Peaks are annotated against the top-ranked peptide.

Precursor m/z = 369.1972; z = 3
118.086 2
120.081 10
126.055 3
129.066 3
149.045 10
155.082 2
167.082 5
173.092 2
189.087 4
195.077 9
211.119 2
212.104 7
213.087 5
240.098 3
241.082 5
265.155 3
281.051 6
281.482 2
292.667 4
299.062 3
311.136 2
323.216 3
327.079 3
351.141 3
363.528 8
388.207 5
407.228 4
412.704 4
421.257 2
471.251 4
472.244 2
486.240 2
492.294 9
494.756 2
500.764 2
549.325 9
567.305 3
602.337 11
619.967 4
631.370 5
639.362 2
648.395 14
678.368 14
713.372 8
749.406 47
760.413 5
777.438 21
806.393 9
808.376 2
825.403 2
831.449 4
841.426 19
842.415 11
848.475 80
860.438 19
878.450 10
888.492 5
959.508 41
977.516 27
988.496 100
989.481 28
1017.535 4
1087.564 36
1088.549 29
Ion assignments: 118.086 -> y1, 265.155 -> y2, 421.257 -> y3, 492.294 -> y4, 648.395 -> y5, 777.438 -> y6, 848.475 -> y7, 977.516 -> y8, 841.426 -> b7, 988.496 -> b8, 494.756 -> b8++, 631.370 -> y5-NH3, 760.413 -> y6-NH3, 831.449 -> y7-NH3, 959.508 -> y8-H2O, 240.098 -> b2-H2O, 241.082 -> b2-NH3, 311.136 -> b3-H2O, 412.704 -> b7-NH3++, 486.240 -> b8-NH3++, 120.081 -> Imm-F
Potential peptides:
- QEAERARFV - 99%
Formula: C47H76N16O15; Calculated monoisotopic mass: 1104.5676 Da; Precursor mass error: +2.0 ppm; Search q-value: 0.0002; Protein's organism: Homo sapiens; Measured neutral mass: 1104.570 Da; Order not shown by the fragments: none

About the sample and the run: The biological source of the sample is Homo sapiens. Conditions of this sample: material: primary tumor tissue (large intestine); clinical group: mucinous adenocarcinoma; extract: HLA class I peptides (W6/32 immunoprecipitation). The peptides were measured without protease digestion. Acquisition instrument: Orbitrap Ascend.